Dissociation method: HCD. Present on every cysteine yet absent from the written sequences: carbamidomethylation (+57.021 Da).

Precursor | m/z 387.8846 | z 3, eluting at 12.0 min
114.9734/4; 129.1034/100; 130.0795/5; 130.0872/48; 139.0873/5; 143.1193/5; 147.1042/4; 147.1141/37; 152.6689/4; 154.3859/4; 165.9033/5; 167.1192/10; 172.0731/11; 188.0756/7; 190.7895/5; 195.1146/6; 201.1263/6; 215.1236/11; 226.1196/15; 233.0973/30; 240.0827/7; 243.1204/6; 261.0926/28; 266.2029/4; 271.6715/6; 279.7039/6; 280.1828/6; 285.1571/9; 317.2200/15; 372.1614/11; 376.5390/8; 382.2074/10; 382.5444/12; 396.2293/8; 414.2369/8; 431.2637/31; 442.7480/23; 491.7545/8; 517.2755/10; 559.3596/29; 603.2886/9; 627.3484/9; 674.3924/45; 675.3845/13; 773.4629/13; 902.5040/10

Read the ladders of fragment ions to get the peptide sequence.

For precursor m/z 387.8846 and charge 3+: neutral mass 1160.632 Da.

With water plus a proton (19.018) as the starting point, the y ladder from the C-terminus reads:
y1 147.1141: +128.0963 = K
y3 317.2200: +170.1059 = a gap that could be A + V, or G + L/I
y4 431.2637: +114.0437 = N
y5 559.3596: +128.0959 = K
y6 674.3924: +115.0328 = D
y7 773.4629: +99.0705 = V
y8 902.5040: +129.0411 = E
Delta (MH+ - last y): 259.14 = a gap that could be K + M

From these steps alone: (259.14 Da)EVDKN(170.1059 Da)K.

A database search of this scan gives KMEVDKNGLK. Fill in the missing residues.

KM weighs 259.135, for the gap of 259.14.
GL weighs 170.106, for the gap of 170.1059.
The whole peptide comes to 1160.622 Da, against 1160.632 measured.

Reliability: 99%
Annotation:
129.1034  y1-H2O
130.0872  y1-NH3
147.1141  y1
172.0731  NG internal
233.0973  ME-CO internal
243.1204  b2-NH3
261.0926  ME internal
271.6715  y5-NH3++
280.1828  y5++
285.1571  NGL internal
317.2200  y3
372.1614  b3-NH3
382.2074  prec-NH3+++
382.5444  prec-NH3+++ 13C
414.2369  y4-NH3
431.2637  y4
442.7480  y8-H2O++
517.2755  y9++
559.3596  y5
603.2886  b5
674.3924  y6
773.4629  y7
902.5040  y8